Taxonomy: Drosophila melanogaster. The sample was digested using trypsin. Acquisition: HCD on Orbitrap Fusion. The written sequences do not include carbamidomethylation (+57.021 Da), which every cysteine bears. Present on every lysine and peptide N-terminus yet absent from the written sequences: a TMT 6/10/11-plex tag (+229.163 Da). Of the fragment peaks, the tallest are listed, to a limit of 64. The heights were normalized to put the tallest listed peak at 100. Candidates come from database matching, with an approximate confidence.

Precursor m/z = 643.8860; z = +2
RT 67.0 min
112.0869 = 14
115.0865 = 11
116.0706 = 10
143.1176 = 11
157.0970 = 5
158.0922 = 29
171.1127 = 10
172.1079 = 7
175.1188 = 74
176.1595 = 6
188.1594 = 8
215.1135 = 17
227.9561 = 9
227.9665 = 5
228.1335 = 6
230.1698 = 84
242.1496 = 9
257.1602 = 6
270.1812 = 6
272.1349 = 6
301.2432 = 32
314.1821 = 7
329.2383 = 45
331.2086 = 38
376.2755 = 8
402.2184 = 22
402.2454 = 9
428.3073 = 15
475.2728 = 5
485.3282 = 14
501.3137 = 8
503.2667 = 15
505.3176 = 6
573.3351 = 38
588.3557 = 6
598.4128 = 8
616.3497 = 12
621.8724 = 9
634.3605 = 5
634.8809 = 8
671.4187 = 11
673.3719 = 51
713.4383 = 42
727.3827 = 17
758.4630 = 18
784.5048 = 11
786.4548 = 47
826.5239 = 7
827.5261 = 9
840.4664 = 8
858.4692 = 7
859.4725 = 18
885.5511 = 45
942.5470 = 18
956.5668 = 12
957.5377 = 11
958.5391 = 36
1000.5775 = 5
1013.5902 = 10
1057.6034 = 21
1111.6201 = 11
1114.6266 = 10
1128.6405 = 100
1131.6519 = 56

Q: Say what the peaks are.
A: imm. R-NH3 at 112.0869 | y1-NH3 at 158.0922 | y1 at 175.1188 | y2-NH3 at 215.1135 | internal-GLG at 228.1335 | cleaved tag at 230.1698 | internal-GLV at 270.1812 | b2 at 402.2184 | y4 at 402.2454 | a3 at 475.2728 | y5 at 501.3137 | b3 at 503.2667 | a4 at 588.3557 | b4 at 616.3497 | p-H2O^2 at 634.8809 | y7 at 671.4187 | b5 at 673.3719 | a6 at 758.4630 | y8 at 784.5048 | b6 at 786.4548 | y9 at 885.5511 | b8 at 942.5470 | y10 at 1000.5775

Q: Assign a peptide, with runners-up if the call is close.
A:
  GDTLGLVGLGR - 0.99

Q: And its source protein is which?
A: C-terminal-binding protein (CtBP, O46036), residues 174 to 184.

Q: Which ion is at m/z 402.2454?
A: That peak, m/z 402.2454, is y4: the last 4 residues (GLGR), charge 1+.